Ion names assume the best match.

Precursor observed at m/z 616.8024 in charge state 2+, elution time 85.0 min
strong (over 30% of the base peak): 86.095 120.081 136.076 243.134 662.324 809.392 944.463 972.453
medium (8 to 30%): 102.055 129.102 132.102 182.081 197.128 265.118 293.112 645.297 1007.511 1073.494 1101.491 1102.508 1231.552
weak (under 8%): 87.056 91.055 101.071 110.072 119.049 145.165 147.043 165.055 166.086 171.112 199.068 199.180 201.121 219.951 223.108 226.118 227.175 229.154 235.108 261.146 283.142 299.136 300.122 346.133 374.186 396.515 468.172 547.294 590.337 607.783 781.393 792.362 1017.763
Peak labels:
132.102 → y1 +L
261.146 → y2 +E
547.294 → b4
662.324 → b5 +D
809.392 → b6 +F
972.453 → b7 +Y
1101.491 → b8 +E
243.134 → y2-H2O
645.297 → b5-NH3
792.362 → b6-NH3
781.393 → a6
944.463 → a7
265.118 → internal YE-CO
293.112 → internal YE
86.095 → Imm-L/I
87.056 → Imm-N
102.055 → Imm-E
120.081 → Imm-F
136.076 → Imm-Y
Possible identities: {"RYLNDFYEL": "98%"}
Molecular formula: C58H81N13O17
Calculated monoisotopic mass: 1231.5873 Da
Share of listed intensity explained: 80%
Backbone bonds with an ion: 5 of 8
Protein match: Host cell factor 2 (HCFC2, Q9Y5Z7)
Organism: Homo sapiens
Neutral mass: 1231.590 Da
Order taken from the database: R1-N4

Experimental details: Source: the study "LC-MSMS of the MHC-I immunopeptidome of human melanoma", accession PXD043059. Taxon: Homo sapiens. Sample details: extract: MHC class I immunoprecipitated peptides. The peptides were measured without protease digestion. Mass spectrometer: orbitrap.